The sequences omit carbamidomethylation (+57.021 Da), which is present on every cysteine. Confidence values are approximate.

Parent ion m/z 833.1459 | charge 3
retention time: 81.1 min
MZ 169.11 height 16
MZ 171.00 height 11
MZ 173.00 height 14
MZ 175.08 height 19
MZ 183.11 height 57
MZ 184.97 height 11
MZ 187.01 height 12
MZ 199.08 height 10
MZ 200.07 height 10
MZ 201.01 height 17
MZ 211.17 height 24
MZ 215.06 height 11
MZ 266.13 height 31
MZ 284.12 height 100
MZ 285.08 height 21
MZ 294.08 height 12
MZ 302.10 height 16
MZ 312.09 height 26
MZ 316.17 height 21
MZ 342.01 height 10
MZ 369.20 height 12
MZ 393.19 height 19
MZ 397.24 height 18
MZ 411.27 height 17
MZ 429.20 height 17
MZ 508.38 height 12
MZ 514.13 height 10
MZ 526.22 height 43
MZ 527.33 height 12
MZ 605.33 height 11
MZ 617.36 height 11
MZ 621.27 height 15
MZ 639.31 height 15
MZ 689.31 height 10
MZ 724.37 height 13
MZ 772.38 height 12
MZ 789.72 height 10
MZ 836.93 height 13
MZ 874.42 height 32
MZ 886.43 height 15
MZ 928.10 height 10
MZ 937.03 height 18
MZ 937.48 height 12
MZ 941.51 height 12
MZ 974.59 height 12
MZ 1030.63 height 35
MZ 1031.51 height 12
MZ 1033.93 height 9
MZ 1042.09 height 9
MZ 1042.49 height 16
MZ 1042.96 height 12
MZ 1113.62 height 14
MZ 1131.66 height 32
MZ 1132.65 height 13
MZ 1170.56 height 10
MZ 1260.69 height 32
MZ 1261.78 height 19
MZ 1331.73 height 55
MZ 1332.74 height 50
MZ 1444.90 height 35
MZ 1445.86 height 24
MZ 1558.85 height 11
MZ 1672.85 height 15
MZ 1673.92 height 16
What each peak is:
y(1)	175.08
b(2)-H2O	183.11
b(2)	201.01
b(3)-H2O	284.12
b(3)	302.10
b(4)-H2O	397.24
y(6)	689.31
y(16) 2+	836.93
y(8)	874.42
y(17) 2+	886.43
y(18)-H2O 2+	928.10
y(18) 2+	937.03
y(10)	1030.63
y(10) iso1	1031.51
y(20) 2+	1042.49
y(11)-H2O	1113.62
y(11)	1131.66
y(11) iso1	1132.65
y(12)	1260.69
y(12) iso1	1261.78
y(13)	1331.73
y(13) iso1	1332.74
y(14)	1444.90
y(14) iso1	1445.86
y(16)	1672.85
y(16) iso1	1673.92
Candidate sequences:
1. LSTLPITVDILAETGVGKTVNSLR (near certain)
Modified residues: none; Backbone bonds with an ion: 14 of 23; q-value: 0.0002; Source protein: Elongin-A (ELOA, Q14241); Location: 33-56; Measured neutral mass: 2496.416 Da

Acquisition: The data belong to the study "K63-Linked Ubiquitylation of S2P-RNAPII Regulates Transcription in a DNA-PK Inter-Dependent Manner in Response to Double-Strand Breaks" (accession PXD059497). The sample comes from Homo sapiens. Experimental condition: strain: U2OS; material: cell lysate immunoprecipitate; treatment: neocarzinostatin; time: 2 h; antibody: S2P-RNAPII; extract: immunoprecipitation, on-bead digestion. The peptides result from digestion with trypsin. Acquired on Orbitrap Fusion Lumos with HCD. Fragments were measured at unit resolution, so match them within 0.5 m/z.